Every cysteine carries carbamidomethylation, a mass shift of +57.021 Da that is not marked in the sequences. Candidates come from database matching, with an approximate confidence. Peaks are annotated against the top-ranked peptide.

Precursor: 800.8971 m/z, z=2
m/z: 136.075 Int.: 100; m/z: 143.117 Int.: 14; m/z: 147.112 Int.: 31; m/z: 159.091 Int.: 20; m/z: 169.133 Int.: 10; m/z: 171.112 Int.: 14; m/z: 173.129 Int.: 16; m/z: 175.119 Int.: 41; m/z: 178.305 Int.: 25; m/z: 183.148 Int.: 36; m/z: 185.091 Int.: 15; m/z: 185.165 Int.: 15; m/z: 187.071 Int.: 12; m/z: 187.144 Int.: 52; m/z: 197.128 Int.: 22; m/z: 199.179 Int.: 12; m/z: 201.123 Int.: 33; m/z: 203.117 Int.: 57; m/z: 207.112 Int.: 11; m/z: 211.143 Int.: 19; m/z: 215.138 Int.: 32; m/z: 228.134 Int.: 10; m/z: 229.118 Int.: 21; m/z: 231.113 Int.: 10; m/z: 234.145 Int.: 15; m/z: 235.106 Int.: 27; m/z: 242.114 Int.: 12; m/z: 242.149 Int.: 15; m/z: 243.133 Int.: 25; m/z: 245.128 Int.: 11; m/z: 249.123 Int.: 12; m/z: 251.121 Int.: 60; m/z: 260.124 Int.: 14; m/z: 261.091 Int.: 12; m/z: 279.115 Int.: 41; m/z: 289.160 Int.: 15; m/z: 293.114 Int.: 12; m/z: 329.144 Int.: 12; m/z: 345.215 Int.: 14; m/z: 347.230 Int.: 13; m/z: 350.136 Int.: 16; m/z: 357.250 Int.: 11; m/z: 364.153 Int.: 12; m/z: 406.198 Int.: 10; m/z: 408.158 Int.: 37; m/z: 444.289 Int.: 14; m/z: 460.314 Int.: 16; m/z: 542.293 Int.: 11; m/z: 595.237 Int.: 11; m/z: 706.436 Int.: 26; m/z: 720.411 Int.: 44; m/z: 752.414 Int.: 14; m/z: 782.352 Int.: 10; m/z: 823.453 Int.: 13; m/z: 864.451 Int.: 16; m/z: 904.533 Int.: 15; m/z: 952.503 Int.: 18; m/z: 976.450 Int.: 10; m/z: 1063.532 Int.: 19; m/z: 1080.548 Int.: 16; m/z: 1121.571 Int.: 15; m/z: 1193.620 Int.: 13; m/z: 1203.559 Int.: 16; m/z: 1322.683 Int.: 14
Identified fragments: imm Y at 136.075; y1 at 147.112; y2 at 234.145; a2 at 251.121; b2 at 279.115; internal QEA at 329.144; y3 at 347.230; internal YEI at 406.198; b3 at 408.158; y4 at 460.314; y6 at 752.414; y7 at 823.453; y8 at 952.503; y9-NH3 at 1063.532; y9 at 1080.548; y10 at 1193.620; y11 at 1322.683
First choice: FMEIQEAYEILSK 90%
Share of listed intensity explained: 33%
Bonds covered: 10 of 12
Neutral mass: 1599.780 Da
Order taken from the database: F1-M2, Y8-E9

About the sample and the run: Protease used: trypsin. Instrument = Orbitrap Fusion Lumos.